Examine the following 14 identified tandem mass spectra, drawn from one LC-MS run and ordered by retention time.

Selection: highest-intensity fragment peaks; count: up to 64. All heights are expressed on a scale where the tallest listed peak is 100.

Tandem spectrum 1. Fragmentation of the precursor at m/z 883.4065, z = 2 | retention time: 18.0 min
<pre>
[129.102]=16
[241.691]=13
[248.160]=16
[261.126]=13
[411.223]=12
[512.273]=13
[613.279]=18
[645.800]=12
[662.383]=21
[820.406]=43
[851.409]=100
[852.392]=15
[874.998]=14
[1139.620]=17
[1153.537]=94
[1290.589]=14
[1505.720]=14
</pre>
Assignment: LM(+15.99)QSHPDTAEQTYTK
P(correct): 0.90
Chemical formula: C74H116N20O28S
Mass error: -0.2 ppm
Bonds covered: 6 of 14
Measured neutral mass: 1764.798 Da
Residues the ladder does not order: L1-M2, Q3-S4, P6-Q11, T14-K15
Matched peaks: y1-H2O = 129.10; y2 = 248.16; b2 = 261.13; y3 = 411.22; y4 = 512.27; b5 = 613.28; y11^2 = 645.80; precursor-CH4SO^2 = 851.41; y10 = 1153.54; y11 = 1290.59

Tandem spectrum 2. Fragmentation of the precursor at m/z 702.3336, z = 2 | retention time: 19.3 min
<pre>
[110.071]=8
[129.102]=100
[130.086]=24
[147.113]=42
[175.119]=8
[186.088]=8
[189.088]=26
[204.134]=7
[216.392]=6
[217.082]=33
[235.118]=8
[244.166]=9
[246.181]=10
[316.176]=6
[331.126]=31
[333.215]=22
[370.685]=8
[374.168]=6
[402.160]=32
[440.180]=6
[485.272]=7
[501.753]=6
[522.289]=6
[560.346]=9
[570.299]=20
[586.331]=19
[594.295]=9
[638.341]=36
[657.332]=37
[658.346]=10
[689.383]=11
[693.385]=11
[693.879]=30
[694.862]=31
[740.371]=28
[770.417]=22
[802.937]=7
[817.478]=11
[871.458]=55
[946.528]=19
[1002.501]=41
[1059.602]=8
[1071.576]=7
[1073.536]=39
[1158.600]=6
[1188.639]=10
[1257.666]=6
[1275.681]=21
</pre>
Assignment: SENAMTISHGATGK
P(correct): 0.99
Chemical formula: C56H94N18O22S
Mass error: +1.1 ppm
Bonds covered: 9 of 13
Protein: Argininosuccinate synthase (100119510, A0A7M7G3Z3)
Species: Nasonia vitripennis
Measured neutral mass: 1402.653 Da
Residues the ladder does not order: S1-E2, H9-T12
Matched peaks: immonium H = 110.07; y1-H2O = 129.10; y1-NH3 = 130.09; y1 = 147.11; NA internal = 186.09; a2 = 189.09; y2 = 204.13; b2 = 217.08; b3 = 331.13; a4 = 374.17; b4 = 402.16; y10^2 = 501.75; y6 = 570.30; y12^2 = 594.30; y7 = 657.33; y8 = 770.42; y9 = 871.46; y10 = 1002.50; y11 = 1073.54

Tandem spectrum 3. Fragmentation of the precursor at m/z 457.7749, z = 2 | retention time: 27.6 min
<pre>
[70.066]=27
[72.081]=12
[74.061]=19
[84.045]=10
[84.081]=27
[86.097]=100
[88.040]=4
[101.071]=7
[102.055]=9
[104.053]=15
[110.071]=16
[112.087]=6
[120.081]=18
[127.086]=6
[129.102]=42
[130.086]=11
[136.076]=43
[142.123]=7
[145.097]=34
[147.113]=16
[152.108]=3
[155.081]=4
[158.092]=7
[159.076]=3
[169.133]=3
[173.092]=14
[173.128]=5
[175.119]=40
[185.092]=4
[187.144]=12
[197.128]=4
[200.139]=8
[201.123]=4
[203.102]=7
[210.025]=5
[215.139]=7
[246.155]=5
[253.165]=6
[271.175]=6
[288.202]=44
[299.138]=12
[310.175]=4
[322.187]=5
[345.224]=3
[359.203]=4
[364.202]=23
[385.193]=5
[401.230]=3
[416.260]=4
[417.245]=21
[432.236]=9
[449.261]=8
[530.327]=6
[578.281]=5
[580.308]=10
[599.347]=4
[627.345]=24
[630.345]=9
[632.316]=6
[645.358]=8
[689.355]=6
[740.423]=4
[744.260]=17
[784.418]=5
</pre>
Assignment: IRDLEIR
P(correct): 0.98
Chemical formula: C39H71N13O12
Mass error: +0.8 ppm
Bonds covered: 6 of 6
Measured neutral mass: 913.535 Da
Residues the ladder does not order: none
Matched peaks: immonium E-H2O = 84.05; immonium L/I = 86.10; immonium D = 88.04; immonium E = 102.06; immonium R-NH3 = 112.09; y1-NH3 = 158.09; y1 = 175.12; b2-NH3 = 253.17; y2-NH3 = 271.18; y2 = 288.20; y6^2 = 401.23; y3 = 417.25; precursor-NH3^2 = 449.26; y4 = 530.33; a5 = 599.35; b5 = 627.35; y5 = 645.36; b6 = 740.42; y6-NH3 = 784.42

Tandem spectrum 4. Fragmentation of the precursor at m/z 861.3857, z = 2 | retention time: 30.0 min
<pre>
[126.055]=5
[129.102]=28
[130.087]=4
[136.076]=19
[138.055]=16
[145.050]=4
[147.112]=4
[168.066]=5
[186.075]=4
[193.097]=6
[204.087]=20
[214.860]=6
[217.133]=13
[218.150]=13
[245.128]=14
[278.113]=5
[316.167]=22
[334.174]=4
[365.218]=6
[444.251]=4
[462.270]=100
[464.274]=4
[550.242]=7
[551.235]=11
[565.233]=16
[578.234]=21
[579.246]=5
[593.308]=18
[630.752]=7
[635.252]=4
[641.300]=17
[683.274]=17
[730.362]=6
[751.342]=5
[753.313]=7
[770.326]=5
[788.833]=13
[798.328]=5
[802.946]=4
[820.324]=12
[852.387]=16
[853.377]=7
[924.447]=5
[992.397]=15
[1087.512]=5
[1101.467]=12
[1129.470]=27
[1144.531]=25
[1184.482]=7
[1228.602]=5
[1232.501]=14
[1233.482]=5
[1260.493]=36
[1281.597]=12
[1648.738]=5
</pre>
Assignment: GYGYHGYGHHMPFAK
P(correct): 0.99
Chemical formula: C81H104N22O19S
Mass error: -0.0 ppm
Bonds covered: 12 of 14
Protein: Uncharacterized protein (A0A7M7IX93)
Species: Nasonia vitripennis
Measured neutral mass: 1720.757 Da
Residues the ladder does not order: G1-Y2, G8-H9
Matched peaks: y1-H2O = 129.10; y1-NH3 = 130.09; immonium Y = 136.08; y1 = 147.11; a2 = 193.10; PF-CO internal = 217.13; y2 = 218.15; PF internal = 245.13; b3 = 278.11; PFA internal = 316.17; y3 = 365.22; y4 = 462.27; a5 = 550.24; b10^2 = 565.23; b5 = 578.23; y5 = 593.31; b11^2 = 630.75; b6 = 635.25; y11^2 = 641.30; y6 = 730.36; y13^2 = 751.34; a7 = 770.33; b7 = 798.33; precursor-H2O^2 = 852.39; y8 = 924.45; b9 = 992.40; y9 = 1087.51; a10 = 1101.47; b10 = 1129.47; y10 = 1144.53; a11 = 1232.50; b11 = 1260.49; y11 = 1281.60

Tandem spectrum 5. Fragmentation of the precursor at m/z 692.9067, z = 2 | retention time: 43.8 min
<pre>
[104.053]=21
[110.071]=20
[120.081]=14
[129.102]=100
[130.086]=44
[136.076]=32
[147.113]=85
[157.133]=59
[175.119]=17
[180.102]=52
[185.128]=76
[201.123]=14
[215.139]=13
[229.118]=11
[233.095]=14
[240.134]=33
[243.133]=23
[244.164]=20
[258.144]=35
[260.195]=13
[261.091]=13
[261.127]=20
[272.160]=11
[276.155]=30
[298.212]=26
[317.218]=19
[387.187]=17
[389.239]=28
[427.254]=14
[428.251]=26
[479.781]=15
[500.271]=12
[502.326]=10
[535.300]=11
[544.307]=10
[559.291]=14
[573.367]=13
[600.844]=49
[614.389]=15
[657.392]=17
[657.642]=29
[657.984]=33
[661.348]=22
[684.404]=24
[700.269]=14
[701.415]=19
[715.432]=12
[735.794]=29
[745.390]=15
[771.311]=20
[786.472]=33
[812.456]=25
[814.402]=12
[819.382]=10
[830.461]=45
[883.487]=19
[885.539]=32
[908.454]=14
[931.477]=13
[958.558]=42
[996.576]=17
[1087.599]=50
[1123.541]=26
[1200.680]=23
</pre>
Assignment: ALIEKEQALLEK
P(correct): 0.99
Chemical formula: C62H109N15O20
Mass error: +1.1 ppm
Bonds covered: 11 of 11
Measured neutral mass: 1383.799 Da
Residues the ladder does not order: none
Matched peaks: y1-H2O = 129.10; y1-NH3 = 130.09; y1 = 147.11; a2 = 157.13; b2 = 185.13; IE-CO internal = 215.14; IE internal = 243.13; y2-H2O = 258.14; y2 = 276.16; b3 = 298.21; EKE internal = 387.19; y3 = 389.24; b4 = 427.25; y8^2 = 479.78; IEKE internal = 500.27; y4 = 502.33; y9-H2O^2 = 535.30; y9^2 = 544.31; y10^2 = 600.84; y11^2 = 657.39; y6 = 701.42; b7 = 812.46; y7 = 830.46; b8 = 883.49; y8 = 958.56; b9 = 996.58; y9 = 1087.60; y10 = 1200.68

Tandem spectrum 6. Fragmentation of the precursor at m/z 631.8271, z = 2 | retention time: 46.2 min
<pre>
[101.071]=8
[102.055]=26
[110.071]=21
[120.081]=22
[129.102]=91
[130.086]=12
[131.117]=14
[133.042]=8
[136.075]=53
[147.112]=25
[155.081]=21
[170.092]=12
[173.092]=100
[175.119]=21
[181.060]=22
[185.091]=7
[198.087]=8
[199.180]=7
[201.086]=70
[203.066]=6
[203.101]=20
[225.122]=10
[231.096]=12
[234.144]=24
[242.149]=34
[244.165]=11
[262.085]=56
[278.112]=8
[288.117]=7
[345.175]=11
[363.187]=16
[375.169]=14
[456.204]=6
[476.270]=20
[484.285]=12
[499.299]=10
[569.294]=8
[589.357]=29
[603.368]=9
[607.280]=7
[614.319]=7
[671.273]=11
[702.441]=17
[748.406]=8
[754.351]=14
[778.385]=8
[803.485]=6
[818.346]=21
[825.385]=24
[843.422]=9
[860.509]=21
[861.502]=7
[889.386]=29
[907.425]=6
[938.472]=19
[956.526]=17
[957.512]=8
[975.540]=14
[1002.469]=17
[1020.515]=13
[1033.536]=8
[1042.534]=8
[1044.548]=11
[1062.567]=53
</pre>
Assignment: AESDGTILLESK
P(correct): 0.99
Chemical formula: C53H91N13O22
Mass error: -0.4 ppm
Bonds covered: 10 of 11
Protein: WH1 domain-containing protein (100116286, A0A7M7HCE1)
Species: Nasonia vitripennis
Measured neutral mass: 1261.640 Da
Residues the ladder does not order: A1-E2
Matched peaks: immonium E = 102.06; y1-H2O = 129.10; y1-NH3 = 130.09; y1 = 147.11; a2 = 173.09; b2 = 201.09; y2 = 234.14; b3 = 288.12; y3-H2O = 345.18; y3 = 363.19; y4 = 476.27; y5 = 589.36; y6 = 702.44; y7 = 803.49; y8 = 860.51; y9 = 975.54; y10-H2O = 1044.55; y10 = 1062.57
Probable second peptide in the scan: NM(+15.99)IAFYDM(+15.99)AR (2+, m/z 632.28): y1 = 175.12; b2 = 262.09; b3 = 375.17; y6 = 818.35; y7 = 889.39; y8 = 1002.47

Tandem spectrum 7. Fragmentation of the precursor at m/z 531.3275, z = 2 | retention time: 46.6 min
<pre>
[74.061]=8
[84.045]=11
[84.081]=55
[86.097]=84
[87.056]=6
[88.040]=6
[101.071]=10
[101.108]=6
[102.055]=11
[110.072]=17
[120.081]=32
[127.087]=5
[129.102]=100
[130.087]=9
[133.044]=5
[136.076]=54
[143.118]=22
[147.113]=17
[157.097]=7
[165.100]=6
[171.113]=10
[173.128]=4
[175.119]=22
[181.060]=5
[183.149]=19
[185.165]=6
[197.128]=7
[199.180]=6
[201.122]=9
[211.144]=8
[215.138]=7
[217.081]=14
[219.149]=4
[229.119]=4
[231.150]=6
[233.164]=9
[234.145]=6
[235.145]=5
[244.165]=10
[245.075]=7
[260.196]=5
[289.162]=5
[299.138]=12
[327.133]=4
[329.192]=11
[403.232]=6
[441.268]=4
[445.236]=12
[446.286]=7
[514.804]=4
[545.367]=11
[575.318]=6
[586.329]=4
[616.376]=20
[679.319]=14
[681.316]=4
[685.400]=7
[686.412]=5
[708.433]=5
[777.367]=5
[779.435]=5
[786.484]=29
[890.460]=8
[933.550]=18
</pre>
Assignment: KFGIGLVTAR
P(correct): 0.90
Chemical formula: C49H84N14O12
Mass error: +1.1 ppm
Bonds covered: 4 of 9
Measured neutral mass: 1060.640 Da
Residues the ladder does not order: G3-L6, V7-A9
Matched peaks: immonium T = 74.06; immonium K-NH3 = 84.08; immonium L/I = 86.10; a1 = 101.11; immonium F = 120.08; y1 = 175.12; y3-H2O = 329.19; b6 = 616.38; y8 = 786.48; y9 = 933.55

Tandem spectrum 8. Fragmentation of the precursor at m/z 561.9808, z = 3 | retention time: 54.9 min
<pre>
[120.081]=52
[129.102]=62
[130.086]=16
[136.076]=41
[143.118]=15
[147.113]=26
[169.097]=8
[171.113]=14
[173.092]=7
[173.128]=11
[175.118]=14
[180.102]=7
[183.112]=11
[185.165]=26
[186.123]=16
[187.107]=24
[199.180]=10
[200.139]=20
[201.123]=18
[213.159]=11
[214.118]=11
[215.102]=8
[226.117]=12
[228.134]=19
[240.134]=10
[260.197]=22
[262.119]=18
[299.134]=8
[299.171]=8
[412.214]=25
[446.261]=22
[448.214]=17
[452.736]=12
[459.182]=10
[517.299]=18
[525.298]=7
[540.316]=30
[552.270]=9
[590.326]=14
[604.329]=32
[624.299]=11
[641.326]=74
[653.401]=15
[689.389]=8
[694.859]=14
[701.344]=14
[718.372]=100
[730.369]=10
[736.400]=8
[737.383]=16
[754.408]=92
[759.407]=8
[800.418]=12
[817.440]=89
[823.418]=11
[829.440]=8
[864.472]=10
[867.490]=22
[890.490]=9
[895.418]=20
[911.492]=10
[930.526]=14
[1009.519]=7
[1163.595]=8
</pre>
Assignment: DVKPSNILVNSAGEIK
P(correct): 0.99
Chemical formula: C73H126N20O25
Mass error: +0.2 ppm
Bonds covered: 10 of 15
Measured neutral mass: 1682.921 Da
Residues the ladder does not order: D1-V2, K3-N6, G13-E14
Matched peaks: y1-H2O = 129.10; y1-NH3 = 130.09; y1 = 147.11; LV-CO internal = 185.17; VN-CO internal = 186.12; a2 = 187.11; NI-CO internal = 200.14; LV internal = 213.16; VN internal = 214.12; b2 = 215.10; NI internal = 228.13; y2 = 260.20; PSN internal = 299.13; y4 = 446.26; y5 = 517.30; y6 = 604.33; b6-NH3 = 624.30; b6 = 641.33; y7-NH3 = 701.34; y7 = 718.37; b7-H2O = 736.40; b7-NH3 = 737.38; b7 = 754.41; y8-NH3 = 800.42; y8 = 817.44; b8 = 867.49; y9 = 930.53

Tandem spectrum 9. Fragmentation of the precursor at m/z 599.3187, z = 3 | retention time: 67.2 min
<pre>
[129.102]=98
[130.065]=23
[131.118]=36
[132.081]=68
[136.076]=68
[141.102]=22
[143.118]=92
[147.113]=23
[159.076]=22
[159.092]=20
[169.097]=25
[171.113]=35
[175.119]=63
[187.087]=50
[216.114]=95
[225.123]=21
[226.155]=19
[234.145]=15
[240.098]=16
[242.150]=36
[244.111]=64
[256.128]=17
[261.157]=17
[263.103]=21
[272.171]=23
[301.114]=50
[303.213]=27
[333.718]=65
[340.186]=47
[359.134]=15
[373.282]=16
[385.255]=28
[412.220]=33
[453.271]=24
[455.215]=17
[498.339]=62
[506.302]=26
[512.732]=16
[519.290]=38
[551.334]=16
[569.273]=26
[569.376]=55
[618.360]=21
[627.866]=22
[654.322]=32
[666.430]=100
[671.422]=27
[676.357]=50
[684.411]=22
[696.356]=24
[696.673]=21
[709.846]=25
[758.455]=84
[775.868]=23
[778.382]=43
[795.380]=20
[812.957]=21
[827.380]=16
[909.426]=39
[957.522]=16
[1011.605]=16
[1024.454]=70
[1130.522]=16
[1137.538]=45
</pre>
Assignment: YKQYLFDGDPAIIPR
P(correct): 0.90
Chemical formula: C85H126N20O23
Mass error: +2.1 ppm
Bonds covered: 6 of 14
Measured neutral mass: 1794.934 Da
Residues the ladder does not order: Y1-D9
Matched peaks: immonium Y = 136.08; y1 = 175.12; y2 = 272.17; y6^2 = 333.72; y3 = 385.26; y4 = 498.34; y5 = 569.38; y6 = 666.43; b9 = 1130.52
Probable second peptide in the scan: GWDQGLLDMC(+57.02)VSEKR (3+, m/z 598.62): y2 = 303.21; b3 = 359.13; y4 = 519.29; y5 = 618.36; y6 = 778.38; y7 = 909.43; y8 = 1024.45; y9 = 1137.54

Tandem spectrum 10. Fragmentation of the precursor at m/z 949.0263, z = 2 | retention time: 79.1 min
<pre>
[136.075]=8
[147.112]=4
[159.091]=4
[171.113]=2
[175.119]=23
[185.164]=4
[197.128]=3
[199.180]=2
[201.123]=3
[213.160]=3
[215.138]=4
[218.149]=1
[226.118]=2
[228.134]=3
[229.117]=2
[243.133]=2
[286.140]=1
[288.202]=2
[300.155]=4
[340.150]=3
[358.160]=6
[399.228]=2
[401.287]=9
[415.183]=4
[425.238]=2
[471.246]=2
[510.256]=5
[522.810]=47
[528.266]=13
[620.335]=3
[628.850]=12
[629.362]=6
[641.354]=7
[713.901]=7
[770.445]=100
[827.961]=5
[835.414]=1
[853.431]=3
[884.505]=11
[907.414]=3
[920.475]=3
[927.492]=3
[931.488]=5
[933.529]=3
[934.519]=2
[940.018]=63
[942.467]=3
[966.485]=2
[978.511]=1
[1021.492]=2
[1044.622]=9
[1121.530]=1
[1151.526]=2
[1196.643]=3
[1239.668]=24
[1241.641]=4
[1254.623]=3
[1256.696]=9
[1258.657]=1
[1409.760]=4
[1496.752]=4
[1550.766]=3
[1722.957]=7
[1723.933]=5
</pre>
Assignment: EIDIGIPDSTGRLEILR
P(correct): 0.99
Chemical formula: C82H141N23O28
Mass error: +3.4 ppm
Bonds covered: 11 of 16
Protein: vesicle-fusing ATPase (A0A7M7G6V3)
Species: Nasonia vitripennis
Measured neutral mass: 1896.038 Da
Residues the ladder does not order: P7-D8, S9-R12, L13-E14
Matched peaks: IG internal = 171.11; y1 = 175.12; ID-CO internal = 201.12; a2 = 215.14; ID internal = 229.12; b2 = 243.13; DIG internal = 286.14; y2 = 288.20; b3-H2O = 340.15; b3 = 358.16; y3 = 401.29; b4 = 471.25; b5-H2O = 510.26; y9^2 = 522.81; b5 = 528.27; y11-NH3^2 = 620.34; y11^2 = 628.85; b6 = 641.35; y13^2 = 713.90; y14^2 = 770.45; y15^2 = 827.96; b8-H2O = 835.41; b8 = 853.43; y16^2 = 884.51; precursor-H2O^2 = 940.02; y9 = 1044.62; y11-NH3 = 1239.67; b12 = 1254.62; y11 = 1256.70; y13-NH3 = 1409.76; b14 = 1496.75

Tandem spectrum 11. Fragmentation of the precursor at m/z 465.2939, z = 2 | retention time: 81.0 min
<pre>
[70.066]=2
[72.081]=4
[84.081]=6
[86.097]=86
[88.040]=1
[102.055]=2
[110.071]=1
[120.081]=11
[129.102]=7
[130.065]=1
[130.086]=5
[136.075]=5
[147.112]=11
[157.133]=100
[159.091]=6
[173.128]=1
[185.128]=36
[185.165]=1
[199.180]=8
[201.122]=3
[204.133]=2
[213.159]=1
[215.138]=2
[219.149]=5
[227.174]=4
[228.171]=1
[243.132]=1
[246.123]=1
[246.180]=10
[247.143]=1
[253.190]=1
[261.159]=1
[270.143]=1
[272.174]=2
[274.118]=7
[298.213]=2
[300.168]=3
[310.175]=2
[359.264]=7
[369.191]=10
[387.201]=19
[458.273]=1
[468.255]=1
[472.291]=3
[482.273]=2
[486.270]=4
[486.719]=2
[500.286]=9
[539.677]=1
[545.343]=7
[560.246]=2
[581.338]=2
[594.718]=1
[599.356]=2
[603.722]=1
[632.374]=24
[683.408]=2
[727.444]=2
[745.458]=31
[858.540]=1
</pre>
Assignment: ALLSWLVK
P(correct): 0.99
Chemical formula: C46H76N10O10
Mass error: -1.4 ppm
Bonds covered: 7 of 7
Protein: Uncharacterized protein (100115831, A0A7M7H1W5)
Species: Nasonia vitripennis
Measured neutral mass: 928.573 Da
Residues the ladder does not order: none
Matched peaks: immonium V = 72.08; immonium K-NH3 = 84.08; immonium L/I = 86.10; y1-H2O = 129.10; y1-NH3 = 130.09; y1 = 147.11; a2 = 157.13; immonium W = 159.09; LS-CO internal = 173.13; b2 = 185.13; LV-CO internal = 185.17; LL-CO internal = 199.18; LS internal = 201.12; LV internal = 213.16; LL internal = 227.17; y2-H2O = 228.17; SW-CO internal = 246.12; y2 = 246.18; WL-CO internal = 272.17; SW internal = 274.12; b3 = 298.21; WL internal = 300.17; y3 = 359.26; LSW-H2O internal = 369.19; LSW internal = 387.20; SWLV internal = 486.27; LLSW internal = 500.29; y4 = 545.34; y5 = 632.37; y6-H2O = 727.44; y6 = 745.46; y7 = 858.54

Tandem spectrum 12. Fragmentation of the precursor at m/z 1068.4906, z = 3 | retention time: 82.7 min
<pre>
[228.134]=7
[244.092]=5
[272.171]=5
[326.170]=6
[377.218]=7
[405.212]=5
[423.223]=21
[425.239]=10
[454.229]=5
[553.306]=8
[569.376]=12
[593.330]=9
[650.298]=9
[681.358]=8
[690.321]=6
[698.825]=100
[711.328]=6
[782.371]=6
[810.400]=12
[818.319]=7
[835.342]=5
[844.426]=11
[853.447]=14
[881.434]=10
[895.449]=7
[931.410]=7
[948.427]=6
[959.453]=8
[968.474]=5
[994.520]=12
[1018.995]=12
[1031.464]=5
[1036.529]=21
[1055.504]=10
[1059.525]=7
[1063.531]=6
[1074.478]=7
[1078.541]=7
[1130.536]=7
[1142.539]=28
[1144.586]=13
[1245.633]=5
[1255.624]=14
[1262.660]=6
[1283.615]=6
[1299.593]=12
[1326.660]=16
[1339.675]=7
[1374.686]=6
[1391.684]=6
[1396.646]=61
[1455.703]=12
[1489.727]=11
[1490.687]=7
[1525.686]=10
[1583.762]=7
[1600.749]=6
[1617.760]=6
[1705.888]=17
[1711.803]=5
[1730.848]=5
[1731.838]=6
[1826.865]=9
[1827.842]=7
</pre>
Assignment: DNTEFDLLTVNETSVEPPQDDGNSLNSPR
P(correct): 0.90
Chemical formula: C133H207N37O55
Mass error: -1.2 ppm
Bonds covered: 10 of 28
Measured neutral mass: 3202.450 Da
Residues the ladder does not order: D1-L7, T9-T13, S14-V15, P18-Q19, G22-S27, P28-R29
Matched peaks: y2 = 272.17; VEP internal = 326.17; y12^2 = 650.30; y13^2 = 698.83; b7-NH3 = 818.32; b7 = 835.34; y8 = 844.43; b8-NH3 = 931.41; b8 = 948.43; y9 = 959.45; b9-H2O = 1031.46; y10 = 1074.48; b10-H2O = 1130.54; y12 = 1299.59; y13 = 1396.65; y14 = 1525.69; y16 = 1711.80
Probable second peptide in the scan: VPIDQQEALSSDLM(+15.99)GIFEK (2+, m/z 1068.53): y3 = 423.22; b4 = 425.24; y5 = 593.33; b6 = 681.36; b7 = 810.40; y7 = 853.45; b8 = 881.43; y8 = 968.47; b9 = 994.52; y9 = 1055.50; y10 = 1142.54; y11 = 1255.62; b12 = 1283.62; y12 = 1326.66; y13 = 1455.70; y14 = 1583.76; b15 = 1600.75

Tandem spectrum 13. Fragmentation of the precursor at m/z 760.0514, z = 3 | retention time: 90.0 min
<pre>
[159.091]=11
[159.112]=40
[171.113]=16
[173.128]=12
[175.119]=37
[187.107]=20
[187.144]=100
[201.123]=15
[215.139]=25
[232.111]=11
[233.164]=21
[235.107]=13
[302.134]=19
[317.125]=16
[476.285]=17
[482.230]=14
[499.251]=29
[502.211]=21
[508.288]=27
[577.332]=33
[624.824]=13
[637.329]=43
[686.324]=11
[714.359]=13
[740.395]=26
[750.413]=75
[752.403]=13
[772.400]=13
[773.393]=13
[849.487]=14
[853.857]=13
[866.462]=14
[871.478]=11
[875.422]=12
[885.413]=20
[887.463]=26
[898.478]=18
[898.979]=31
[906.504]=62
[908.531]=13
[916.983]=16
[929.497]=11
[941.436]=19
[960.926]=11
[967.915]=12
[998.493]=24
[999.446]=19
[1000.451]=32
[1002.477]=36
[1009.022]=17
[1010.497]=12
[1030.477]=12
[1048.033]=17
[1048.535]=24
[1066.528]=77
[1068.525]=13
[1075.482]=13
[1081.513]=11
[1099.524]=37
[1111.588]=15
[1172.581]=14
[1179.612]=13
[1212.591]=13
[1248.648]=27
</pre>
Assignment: LGEAQPTTSDVIC(+57.02)GVIESFVR
P(correct): 0.99
Chemical formula: C98H160N26O34S
Mass error: +0.6 ppm
Bonds covered: 11 of 20
Protein: Cullin-2 (100114184, A0A7M7Q3V9)
Species: Nasonia vitripennis
Measured neutral mass: 2277.132 Da
Residues the ladder does not order: L1-G2, E3-Q5, P6-D10, S18-V20
Matched peaks: b2 = 171.11; y1 = 175.12; SDV internal = 302.13; C(+57.02)GV internal = 317.13; b5-NH3 = 482.23; b5 = 499.25; PTTSD internal = 502.21; y4 = 508.29; y5 = 637.33; y6 = 750.41; y7 = 849.49; y8 = 906.50; b10 = 1000.45; y9-H2O = 1048.54; y9 = 1066.53; b11-H2O = 1081.51; b11 = 1099.52; y10 = 1179.61; b12 = 1212.59

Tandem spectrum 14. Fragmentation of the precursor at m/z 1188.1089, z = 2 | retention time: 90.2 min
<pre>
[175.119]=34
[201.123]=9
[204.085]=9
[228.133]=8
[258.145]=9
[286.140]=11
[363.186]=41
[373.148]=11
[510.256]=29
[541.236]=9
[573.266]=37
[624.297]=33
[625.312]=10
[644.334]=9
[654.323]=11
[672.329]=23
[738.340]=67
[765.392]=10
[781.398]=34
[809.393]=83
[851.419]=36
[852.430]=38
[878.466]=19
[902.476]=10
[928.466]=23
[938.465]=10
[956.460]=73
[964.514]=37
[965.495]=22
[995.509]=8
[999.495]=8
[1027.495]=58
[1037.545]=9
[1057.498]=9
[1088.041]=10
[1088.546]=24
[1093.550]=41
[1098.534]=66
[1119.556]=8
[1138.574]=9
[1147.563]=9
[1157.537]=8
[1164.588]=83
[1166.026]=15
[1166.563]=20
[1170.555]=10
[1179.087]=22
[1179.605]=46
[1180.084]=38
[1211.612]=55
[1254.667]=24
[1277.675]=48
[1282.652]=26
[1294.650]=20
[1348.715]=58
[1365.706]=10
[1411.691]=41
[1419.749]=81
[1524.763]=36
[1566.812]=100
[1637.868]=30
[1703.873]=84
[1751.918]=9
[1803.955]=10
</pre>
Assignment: LSWADVHFAAIAELINNFSEK
P(correct): 0.99
Chemical formula: C110H163N27O32
Mass error: +3.2 ppm
Bonds covered: 15 of 20
Protein: glutathione transferase (100116992, K7J2N2)
Species: Nasonia vitripennis
Measured neutral mass: 2374.203 Da
Residues the ladder does not order: L1-S2, W3-D5, S19-K21
Matched peaks: b2 = 201.12; IN internal = 228.13; y2-H2O = 258.15; ADV internal = 286.14; y3 = 363.19; WAD internal = 373.15; y4 = 510.26; b5 = 573.27; y5 = 624.30; a6 = 644.33; b6-H2O = 654.32; b6 = 672.33; y6 = 738.34; a7 = 781.40; b7 = 809.39; y7 = 851.42; y15^2 = 852.43; a8 = 928.47; b8 = 956.46; y8 = 964.51; a9 = 999.50; b9 = 1027.50; y19^2 = 1088.04; y19^2 iso1 = 1088.55; y9 = 1093.55; b10 = 1098.53; y10-NH3 = 1147.56; y10 = 1164.59; precursor-H2O^2 = 1179.09; precursor-NH3^2 = 1179.61; b11 = 1211.61; a12 = 1254.67; y11 = 1277.68; b12 = 1282.65; y12 = 1348.72; b13 = 1411.69; y13 = 1419.75; b14 = 1524.76; y14 = 1566.81; b15 = 1637.87; y15 = 1703.87; b16 = 1751.92

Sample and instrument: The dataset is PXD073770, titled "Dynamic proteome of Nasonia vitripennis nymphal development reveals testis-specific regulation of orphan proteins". The sample originates from Nasonia vitripennis. The protease here was trypsin. Measurements were performed with Q Exactive HF as the instrument.